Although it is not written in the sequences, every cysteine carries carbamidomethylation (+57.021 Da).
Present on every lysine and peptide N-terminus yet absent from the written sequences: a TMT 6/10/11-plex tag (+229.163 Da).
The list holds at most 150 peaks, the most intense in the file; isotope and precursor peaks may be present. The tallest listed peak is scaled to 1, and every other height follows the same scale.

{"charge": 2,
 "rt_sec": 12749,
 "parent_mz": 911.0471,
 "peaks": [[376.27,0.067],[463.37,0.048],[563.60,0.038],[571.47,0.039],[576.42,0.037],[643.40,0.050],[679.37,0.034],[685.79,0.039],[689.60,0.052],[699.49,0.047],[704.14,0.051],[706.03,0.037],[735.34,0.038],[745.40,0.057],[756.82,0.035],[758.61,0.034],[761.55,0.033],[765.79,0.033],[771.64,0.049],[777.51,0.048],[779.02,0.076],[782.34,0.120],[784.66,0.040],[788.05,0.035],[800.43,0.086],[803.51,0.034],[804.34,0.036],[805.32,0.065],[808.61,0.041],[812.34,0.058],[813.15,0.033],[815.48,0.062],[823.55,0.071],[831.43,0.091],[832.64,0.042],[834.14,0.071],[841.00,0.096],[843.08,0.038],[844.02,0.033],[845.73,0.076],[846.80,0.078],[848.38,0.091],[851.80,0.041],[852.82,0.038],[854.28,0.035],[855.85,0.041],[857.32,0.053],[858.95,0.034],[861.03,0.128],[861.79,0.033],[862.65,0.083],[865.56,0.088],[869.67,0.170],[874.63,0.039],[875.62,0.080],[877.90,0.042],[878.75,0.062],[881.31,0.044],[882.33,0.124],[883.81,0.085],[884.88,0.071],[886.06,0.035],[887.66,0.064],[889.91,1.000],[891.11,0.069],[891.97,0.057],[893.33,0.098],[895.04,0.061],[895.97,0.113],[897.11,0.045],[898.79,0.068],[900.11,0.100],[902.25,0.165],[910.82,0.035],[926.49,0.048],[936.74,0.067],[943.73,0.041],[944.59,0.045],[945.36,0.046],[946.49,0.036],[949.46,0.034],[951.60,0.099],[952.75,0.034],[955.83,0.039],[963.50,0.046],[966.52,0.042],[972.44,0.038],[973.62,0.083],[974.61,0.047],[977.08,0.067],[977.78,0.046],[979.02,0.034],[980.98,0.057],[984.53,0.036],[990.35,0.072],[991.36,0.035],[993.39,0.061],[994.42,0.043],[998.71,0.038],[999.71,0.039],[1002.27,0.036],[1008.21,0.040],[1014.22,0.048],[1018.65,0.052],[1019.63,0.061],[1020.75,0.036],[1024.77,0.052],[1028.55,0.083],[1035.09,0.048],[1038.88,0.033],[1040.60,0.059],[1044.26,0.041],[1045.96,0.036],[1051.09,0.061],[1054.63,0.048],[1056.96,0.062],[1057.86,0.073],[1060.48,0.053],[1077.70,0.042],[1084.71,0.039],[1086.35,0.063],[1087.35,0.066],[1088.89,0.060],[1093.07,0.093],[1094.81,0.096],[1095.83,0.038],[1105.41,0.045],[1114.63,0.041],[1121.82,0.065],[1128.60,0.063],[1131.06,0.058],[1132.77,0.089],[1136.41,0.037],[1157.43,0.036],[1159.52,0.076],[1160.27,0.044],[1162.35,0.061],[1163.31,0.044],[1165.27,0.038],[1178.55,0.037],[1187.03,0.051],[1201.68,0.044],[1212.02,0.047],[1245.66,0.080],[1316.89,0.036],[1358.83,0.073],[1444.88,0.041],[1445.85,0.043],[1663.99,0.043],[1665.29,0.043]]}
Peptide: FQTELGNLLISK
Estimated confidence: 0.90
PTMs: only the fixed ones
Chemical formula: C78[13C]8H143N17[15N]2O23
Intensity explained: 13%
From protein: Guanylate-binding protein 2 (Gbp2, Q63663)
Protein positions: 378-389
Precursor neutral mass: 1820.080 Da
Order not fixed by the main ion series: Q2-E4, G6-N7
Matched peaks:
y1: 376.27
y2: 463.37
y3: 576.42
y4: 689.60
b4: 735.34
b5-NH3: 831.43
b5: 848.38
prec-H2O²⁺: 902.25
y7: 973.62
y7+i: 974.61
b7: 1019.63
b7+i: 1020.75
b8-H2O: 1114.63
b8: 1132.77
b9: 1245.66
b10: 1358.83
y11: 1444.88
b11: 1445.85

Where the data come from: The analysed material came from Rattus norvegicus. The sample: strain: Han Wistar (RjHan:WI); time: 12 weeks on diet; diet: CDAA and CSAA animals mixed in one TMT plex. The proteins underwent trypsin digestion. Spectra from Orbitrap Fusion Lumos, fragmentation method CID. The fragment scans are low resolution (about ±0.5 m/z).